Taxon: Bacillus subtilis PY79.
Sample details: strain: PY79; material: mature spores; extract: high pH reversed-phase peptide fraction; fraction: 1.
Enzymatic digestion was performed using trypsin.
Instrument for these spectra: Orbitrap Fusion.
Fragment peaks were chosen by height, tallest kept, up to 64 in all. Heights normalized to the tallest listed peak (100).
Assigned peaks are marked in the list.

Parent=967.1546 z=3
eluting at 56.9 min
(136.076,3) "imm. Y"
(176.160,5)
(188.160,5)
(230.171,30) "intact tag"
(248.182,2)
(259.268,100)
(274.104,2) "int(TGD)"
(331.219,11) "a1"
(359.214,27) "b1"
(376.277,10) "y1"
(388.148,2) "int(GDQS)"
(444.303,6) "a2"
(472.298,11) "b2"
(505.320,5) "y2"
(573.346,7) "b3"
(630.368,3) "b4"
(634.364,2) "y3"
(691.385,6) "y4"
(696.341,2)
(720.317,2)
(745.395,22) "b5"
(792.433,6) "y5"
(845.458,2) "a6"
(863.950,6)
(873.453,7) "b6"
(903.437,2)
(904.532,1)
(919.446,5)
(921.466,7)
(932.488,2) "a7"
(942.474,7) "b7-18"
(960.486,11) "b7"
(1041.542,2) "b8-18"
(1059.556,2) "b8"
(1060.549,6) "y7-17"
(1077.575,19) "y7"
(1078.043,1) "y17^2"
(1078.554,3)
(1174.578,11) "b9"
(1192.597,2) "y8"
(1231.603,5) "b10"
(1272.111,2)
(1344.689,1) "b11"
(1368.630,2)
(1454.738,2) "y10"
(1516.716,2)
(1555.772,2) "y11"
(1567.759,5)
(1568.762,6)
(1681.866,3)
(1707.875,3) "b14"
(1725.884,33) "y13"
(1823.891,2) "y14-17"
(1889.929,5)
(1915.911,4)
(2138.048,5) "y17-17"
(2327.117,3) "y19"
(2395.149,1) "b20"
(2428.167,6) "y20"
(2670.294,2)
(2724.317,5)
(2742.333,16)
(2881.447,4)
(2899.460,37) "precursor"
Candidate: [TMT6plex]-EITGDQSVN[Deamidated]GITYVDRETGEEK[TMT6plex]
Probability: 99%
Mods: a TMT 6/10/11-plex tag on the N-terminus, deamidation on N9 and a TMT 6/10/11-plex tag on K22 | Formula: C117[13C]8H201N29[15N]2O47 | Calculated mass: 2898.4500 Da | Precursor error: -2.8 ppm | Intensity explained: 63% | Bonds covered: 19 of 21 | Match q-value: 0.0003 | Protein match: NADH dehydrogenase (ahpF, P42974) | Residues: 408-429 | Taxon: Bacillus subtilis | Residues the ladder does not order: Y13-V14, R16-E17